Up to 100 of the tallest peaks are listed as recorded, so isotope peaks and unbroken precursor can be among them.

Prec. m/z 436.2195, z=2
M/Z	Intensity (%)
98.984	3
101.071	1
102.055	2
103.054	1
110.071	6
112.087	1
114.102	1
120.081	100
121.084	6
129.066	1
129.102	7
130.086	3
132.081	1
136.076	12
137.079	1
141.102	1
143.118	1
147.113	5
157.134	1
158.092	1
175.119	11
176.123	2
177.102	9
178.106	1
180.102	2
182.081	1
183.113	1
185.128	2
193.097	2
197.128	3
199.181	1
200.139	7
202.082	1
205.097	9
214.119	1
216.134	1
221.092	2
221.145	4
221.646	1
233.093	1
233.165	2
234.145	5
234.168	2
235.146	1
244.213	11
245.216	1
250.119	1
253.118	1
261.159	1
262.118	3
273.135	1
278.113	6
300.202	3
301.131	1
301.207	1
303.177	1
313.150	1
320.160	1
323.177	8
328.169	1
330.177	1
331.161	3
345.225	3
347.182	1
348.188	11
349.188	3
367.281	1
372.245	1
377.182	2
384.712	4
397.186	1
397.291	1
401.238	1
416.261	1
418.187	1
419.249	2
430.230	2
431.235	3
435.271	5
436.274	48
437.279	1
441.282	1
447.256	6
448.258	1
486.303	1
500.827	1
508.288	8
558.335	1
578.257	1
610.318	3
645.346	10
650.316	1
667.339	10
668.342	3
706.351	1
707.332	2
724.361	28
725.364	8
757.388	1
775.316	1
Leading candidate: FGGYVNSK
Probability: 99%
Modified residues: none
Elemental formula: C40H58N10O12
Monoisotopic mass: 870.4236 Da
Share of listed intensity explained: 57%
Backbone bonds with an ion: 7 of 7
From protein: TLDc domain-containing protein (EHI_201420, B1N569)
Location: 260-267
Order not fixed by the main ion series: none
Ions assigned:
mz,ion
120.081,Imm-F
121.084,Imm-F+i
129.102,y1-H2O
130.086,y1-NH3
136.076,Imm-Y
137.079,Imm-Y+i
147.113,y1
177.102,a2
178.106,a2+i
193.097,GY-CO internal
202.082,NS internal
205.097,b2
214.119,VN internal
216.134,y2-H2O
221.092,GY internal
234.145,y2
235.146,y2+i
262.118,b3
278.113,GGY internal
320.160,GYV internal
330.177,y3-H2O
331.161,y3-NH3
348.188,y3
349.188,y3+i
377.182,YVN internal
430.230,y4-NH3
447.256,y4
448.258,y4+i
610.318,y5
650.316,y6-NH3
667.339,y6
668.342,y6+i
706.351,y7-H2O
707.332,y7-NH3
724.361,y7
725.364,y7+i

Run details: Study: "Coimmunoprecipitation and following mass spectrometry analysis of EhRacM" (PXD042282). The sample was sourced from Entamoeba histolytica HM-1:IMSS. The sample: strain: HM-1:IMSS; material: trophozoites; genotype: HA-EhRacM overexpression; treatment: DSP crosslinking; medium: BIS medium; extract: anti-HA co-immunoprecipitation eluate. Proteins were digested with trypsin. The instrument was Orbitrap Fusion Lumos.